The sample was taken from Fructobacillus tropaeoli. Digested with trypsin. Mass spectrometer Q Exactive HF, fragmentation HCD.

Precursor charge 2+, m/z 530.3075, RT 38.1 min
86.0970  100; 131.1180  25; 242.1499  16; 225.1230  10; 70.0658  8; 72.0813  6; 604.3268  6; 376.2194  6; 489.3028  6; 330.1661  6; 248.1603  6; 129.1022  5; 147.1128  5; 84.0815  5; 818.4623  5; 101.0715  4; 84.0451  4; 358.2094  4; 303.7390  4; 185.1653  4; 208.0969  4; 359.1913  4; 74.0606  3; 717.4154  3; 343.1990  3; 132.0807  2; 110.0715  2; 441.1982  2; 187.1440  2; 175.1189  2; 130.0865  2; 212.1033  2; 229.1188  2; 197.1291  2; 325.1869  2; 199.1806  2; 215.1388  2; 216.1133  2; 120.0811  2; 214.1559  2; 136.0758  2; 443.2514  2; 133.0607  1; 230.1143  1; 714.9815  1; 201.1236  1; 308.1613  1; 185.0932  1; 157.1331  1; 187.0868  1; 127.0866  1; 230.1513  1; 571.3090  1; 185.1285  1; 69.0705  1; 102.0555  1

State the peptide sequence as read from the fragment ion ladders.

From precursor m/z 530.3075 and charge 2+, the neutral mass comes to 1058.600 Da.

y series | from C-terminus | start H2O + H+ (19.018):
y1 147.1128: +128.0950 = K
y2 248.1603: +101.0475 = T
y3 376.2194: +128.0591 = Q
y4 489.3028: +113.0834 = L/I
y5 604.3268: +115.0240 = D
y6 717.4154: +113.0886 = L/I
y7 818.4623: +101.0469 = T
Whole peptide (MH+) minus the last y ion: 241.15 = a gap (could be L/I + Q, in either order)

b fragments, read from the N-terminus, starting with one proton (1.007):
b2 242.1499: +241.1426 = a gap (could be L/I + Q, in either order)
b3 343.1990: +101.0491 = T
b5 571.3090: +228.1100 = a gap (could be D + L/I, or E + V, or M + P, in either order)

These steps get as far as <241.1426>TLDLQTK, leaving the gaps open. Mass does not tell L from I, so L stands for either.

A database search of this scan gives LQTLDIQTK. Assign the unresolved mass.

241.1426 = LQ (calculated 241.143)
Peptide mass: 1058.597 Da (calculated).

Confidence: 0.99
Identified fragments:
74.0606 imm. T
84.0451 imm. Q-17
84.0815 imm. K-17
86.0970 imm. L/I
101.0715 imm. Q
129.1022 y1-18
130.0865 y1-17
147.1128 y1
187.1440 int(TL-28)
197.1291 int(TL-18)
201.1236 int(LD-28)
212.1033 int(QT-18)
214.1559 a2
215.1388 int(TL)
225.1230 b2-17
229.1188 int(LD)
230.1143 int(QT)
230.1513 y2-18
242.1499 b2
248.1603 y2
325.1869 b3-18
330.1661 int(TLD)
343.1990 b3
358.2094 y3-18
359.1913 y3-17
376.2194 y3
443.2514 int(TLDI)
489.3028 y4
571.3090 b5
604.3268 y5
717.4154 y6
818.4623 y7